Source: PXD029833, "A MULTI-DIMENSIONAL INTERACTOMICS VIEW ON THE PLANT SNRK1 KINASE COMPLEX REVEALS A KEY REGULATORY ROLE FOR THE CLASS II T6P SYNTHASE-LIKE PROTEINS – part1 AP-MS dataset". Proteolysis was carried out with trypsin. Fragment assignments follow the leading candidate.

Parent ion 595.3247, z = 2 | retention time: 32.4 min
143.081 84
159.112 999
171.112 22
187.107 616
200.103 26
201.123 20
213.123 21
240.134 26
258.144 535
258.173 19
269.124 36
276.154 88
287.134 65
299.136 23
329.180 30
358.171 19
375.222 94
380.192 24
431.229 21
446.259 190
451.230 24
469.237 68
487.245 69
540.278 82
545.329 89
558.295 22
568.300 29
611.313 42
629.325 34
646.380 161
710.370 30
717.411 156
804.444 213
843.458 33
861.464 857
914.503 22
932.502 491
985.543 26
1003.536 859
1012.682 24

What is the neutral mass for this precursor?
It is 1188.635 Da, since (m/z − 1.00728) × 2 gives that value.

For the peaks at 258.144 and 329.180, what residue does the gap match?
The match is alanine (A): gap 71.036, residue mass 71.037.

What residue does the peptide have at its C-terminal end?
K, that is, lysine.

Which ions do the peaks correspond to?
159.112 [a(2)+] | 1003.536 [y(11)+] | 861.464 [y(9)+] | 187.107 [b(2)+] | 258.144 [b(3)+] | 932.502 [y(10)+] | 804.444 [y(8)+] | 446.259 [y(4)+] | 646.380 [y(6)+] | 717.411 [y(7)+] | 375.222 [y(3)+] | 545.329 [y(5)+] | 276.154 [y(2)+] | 143.081 [AA internal] | 287.134 [AAGS internal] | 843.458 [y(9)-H2O+] | 329.180 [b(4)+] | 240.134 [b(3)-H2O+] | 200.103 [AAG internal] | 171.112 [VA internal] | 201.123 [TV internal]

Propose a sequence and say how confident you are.
SVAAGSATVAVEK
Confidence in the match: 99%
Alternatives: none

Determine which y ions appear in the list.
y2, y3, y4, y5, y6, y7, y8, y9, y10 and y11.

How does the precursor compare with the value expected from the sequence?
The mass error is -0.1 ppm, as the calculated m/z is 595.3248.

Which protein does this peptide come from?
Aha1 domain-containing protein (MEC18.18, Q9LHL7), residues 182 to 194; the same sequence is also encoded elsewhere (other genes: 2).